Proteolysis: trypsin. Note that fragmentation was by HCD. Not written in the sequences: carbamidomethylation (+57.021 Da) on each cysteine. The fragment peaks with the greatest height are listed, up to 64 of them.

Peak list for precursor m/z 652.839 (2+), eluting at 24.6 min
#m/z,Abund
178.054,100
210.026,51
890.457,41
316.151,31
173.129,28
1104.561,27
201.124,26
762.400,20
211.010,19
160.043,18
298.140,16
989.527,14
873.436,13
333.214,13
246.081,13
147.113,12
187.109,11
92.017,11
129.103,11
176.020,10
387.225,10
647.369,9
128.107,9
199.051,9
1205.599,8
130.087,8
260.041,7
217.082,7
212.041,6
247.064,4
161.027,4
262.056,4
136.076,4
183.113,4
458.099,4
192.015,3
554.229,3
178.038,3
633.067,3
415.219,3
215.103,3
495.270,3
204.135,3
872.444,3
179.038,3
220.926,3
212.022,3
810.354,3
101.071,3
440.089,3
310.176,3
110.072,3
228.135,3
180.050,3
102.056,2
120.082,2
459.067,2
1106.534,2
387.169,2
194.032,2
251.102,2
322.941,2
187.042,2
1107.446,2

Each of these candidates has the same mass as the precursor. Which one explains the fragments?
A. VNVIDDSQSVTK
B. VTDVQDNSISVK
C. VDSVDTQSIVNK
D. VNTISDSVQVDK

B
Compare the matched b and y ions: 2 for A, 12 for B, 3 for C and 2 for D.

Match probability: 0.99
Ion assignments: y8 = 890.46; b3 = 316.15; a2 = 173.13; y10 = 1104.56; b2 = 201.12; y7 = 762.40; b3-H2O = 298.14; y9 = 989.53; y8-NH3 = 873.44; y3 = 333.21; y1 = 147.11; internal SV = 187.11; y1-H2O = 129.10; a4 = 387.23; y6 = 647.37; y11 = 1205.60; y1-NH3 = 130.09; internal TD = 217.08; b2-H2O = 183.11; b4 = 415.22; internal DV = 215.10; y9++ = 495.27; y8-H2O = 872.44; Imm-Q = 101.07; internal VQ = 228.14